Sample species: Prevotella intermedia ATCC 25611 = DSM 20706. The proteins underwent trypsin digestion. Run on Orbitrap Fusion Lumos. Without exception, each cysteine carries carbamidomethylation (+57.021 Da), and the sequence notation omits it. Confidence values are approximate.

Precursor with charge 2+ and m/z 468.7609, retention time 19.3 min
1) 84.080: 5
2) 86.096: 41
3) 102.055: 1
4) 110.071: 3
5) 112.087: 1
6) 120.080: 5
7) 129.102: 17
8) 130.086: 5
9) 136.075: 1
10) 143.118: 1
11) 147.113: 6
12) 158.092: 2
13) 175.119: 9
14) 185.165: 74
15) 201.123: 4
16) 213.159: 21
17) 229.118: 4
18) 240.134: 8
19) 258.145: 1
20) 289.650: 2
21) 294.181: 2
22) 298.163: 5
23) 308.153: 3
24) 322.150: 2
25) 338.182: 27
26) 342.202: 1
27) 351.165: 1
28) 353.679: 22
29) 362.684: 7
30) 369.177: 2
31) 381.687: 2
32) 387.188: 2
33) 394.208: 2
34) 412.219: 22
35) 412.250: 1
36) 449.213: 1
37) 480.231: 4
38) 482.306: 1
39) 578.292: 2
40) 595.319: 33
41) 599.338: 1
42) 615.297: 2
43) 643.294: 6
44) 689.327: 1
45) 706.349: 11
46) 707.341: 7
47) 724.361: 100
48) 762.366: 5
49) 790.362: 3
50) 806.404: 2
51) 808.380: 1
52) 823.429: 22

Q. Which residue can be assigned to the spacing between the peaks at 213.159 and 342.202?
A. Gap of 129.043 observed, consistent with residue mass 129.043 for glutamate (E).

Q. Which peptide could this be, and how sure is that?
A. LVEKEYR, confident, 99%

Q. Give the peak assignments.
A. 175.12 -> y1, 338.18 -> y2, 595.32 -> y4, 298.16 -> y4++, 724.36 -> y5, 362.68 -> y5++, 823.43 -> y6, 412.22 -> y6++, 213.16 -> b2, 342.20 -> b3, 599.34 -> b5, 158.09 -> y1-NH3, 449.21 -> y3-H2O, 578.29 -> y4-NH3, 289.65 -> y4-NH3++, 706.35 -> y5-H2O, 707.34 -> y5-NH3, 353.68 -> y5-H2O++, 806.40 -> y6-NH3, 185.17 -> a2, 201.12 -> int(VE-CO), 229.12 -> int(VE), 240.13 -> int(EK-H2O), 258.15 -> int(EK), 369.18 -> int(EKE-H2O), 387.19 -> int(EKE), 84.08 -> imm. K-NH3, 86.10 -> imm. L/I, 102.06 -> imm. E, 112.09 -> imm. R-NH3, 136.08 -> imm. Y

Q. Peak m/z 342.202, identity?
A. mz=342.202; ion=b3; description=the first 3 residues (LVE), charge 1+

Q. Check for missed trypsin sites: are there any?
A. After K4; 1 in total.

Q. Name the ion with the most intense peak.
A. The ion y5 gives the peak at m/z 724.361; it corresponds to the last 5 residues (EKEYR), charge 1+.

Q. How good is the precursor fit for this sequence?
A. Computed m/z 468.7611, giving -0.4 ppm error.